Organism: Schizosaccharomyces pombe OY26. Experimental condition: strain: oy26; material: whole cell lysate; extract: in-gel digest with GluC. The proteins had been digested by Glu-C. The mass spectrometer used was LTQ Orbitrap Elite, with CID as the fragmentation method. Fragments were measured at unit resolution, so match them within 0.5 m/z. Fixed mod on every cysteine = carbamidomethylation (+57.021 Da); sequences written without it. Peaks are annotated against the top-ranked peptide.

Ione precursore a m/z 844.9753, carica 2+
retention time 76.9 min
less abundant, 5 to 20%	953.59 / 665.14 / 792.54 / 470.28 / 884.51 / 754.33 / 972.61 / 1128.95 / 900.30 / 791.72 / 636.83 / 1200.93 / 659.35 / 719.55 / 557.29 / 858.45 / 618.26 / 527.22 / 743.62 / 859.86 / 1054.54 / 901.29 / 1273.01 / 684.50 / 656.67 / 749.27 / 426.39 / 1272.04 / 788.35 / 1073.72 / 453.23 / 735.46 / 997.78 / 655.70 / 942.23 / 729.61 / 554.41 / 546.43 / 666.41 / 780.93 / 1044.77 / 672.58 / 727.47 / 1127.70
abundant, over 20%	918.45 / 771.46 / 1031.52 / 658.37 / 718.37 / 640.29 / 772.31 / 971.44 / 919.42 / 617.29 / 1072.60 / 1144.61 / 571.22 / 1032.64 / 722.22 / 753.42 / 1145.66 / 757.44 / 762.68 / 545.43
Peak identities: 527.22 = b5-H2O, 617.29 = y6, 618.26 = y6 isotope, 636.83 = y12^2+ or b12^2+, 640.29 = b6-H2O, 658.37 = b6, 659.35 = b6 isotope, 718.37 = y7, 719.55 = y7 isotope, 753.42 = b7-H2O, 771.46 = b7, 772.31 = b7 isotope, 858.45 = b8, 918.45 = y9, 919.42 = y9 isotope, 953.59 = b9-H2O, 971.44 = b9, 972.61 = b9 isotope, 1031.52 = y10, 1032.64 = y10 isotope, 1054.54 = b10-H2O, 1072.60 = b10, 1073.72 = b10 isotope, 1144.61 = y11, 1145.66 = y11 isotope
ID: ITSDKLLSLTKAGNVE (high); else ITSDKLLSLTKAANVD (very low)
Another sequence also explains some of the peaks.
Error: +0.3 ppm
Share of listed intensity explained: 62%
Cleavages seen: 6 of 15
Protein match: Large ribosomal subunit protein P1C (rpp103, Q9UU78)
Location: 22-37
Organism: Schizosaccharomyces pombe
Observed mass: 1687.936 Da
Residues the ladder does not order: I1-K5, K11-E16